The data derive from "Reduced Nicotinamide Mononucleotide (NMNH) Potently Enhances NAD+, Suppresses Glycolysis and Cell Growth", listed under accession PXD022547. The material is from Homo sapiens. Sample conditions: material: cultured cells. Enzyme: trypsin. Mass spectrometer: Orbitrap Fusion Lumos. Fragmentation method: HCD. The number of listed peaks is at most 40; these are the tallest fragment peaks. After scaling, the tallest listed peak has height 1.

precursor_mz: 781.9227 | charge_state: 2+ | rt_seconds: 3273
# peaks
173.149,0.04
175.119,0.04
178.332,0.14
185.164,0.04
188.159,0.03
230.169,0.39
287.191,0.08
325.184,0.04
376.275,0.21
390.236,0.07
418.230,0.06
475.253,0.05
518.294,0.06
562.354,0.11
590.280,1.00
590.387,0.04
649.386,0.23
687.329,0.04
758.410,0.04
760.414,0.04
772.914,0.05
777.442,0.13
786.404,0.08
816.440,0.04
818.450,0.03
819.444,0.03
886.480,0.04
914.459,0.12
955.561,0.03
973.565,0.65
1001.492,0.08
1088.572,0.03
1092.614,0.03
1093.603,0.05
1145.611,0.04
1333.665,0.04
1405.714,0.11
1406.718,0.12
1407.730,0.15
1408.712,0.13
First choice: [TMT6plex]-GMGDPVQSWK[TMT6plex], probability 0.99
Modifications: a TMT 6/10/11-plex tag on the N-terminus and a TMT 6/10/11-plex tag on K10
Precursor mass error: -1.3 ppm
Intensity explained: 75%
Backbone bonds with an ion: 9 of 9
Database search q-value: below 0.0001
Protein match: 2'-5'-oligoadenylate synthase 3 (OAS3, Q9Y6K5)
Position in protein: 332-341
Observed mass: 1561.831 Da
Ions assigned: 376.275 = y1+; 562.354 = y2+; 649.386 = y3+; 777.442 = y4+; 973.565 = y6+; 1145.611 = y8+; 287.191 = b1+; 418.230 = b2+; 475.253 = b3+; 590.280 = b4+; 687.329 = b5+; 786.404 = b6+; 914.459 = b7+; 1001.492 = b8+; 760.414 = y4-NH3+; 955.561 = y6-H2O+; 390.236 = a2+; 758.410 = a6+; 772.914 = p-H2O++; 325.184 = PVQ internal; 230.169 = tag ion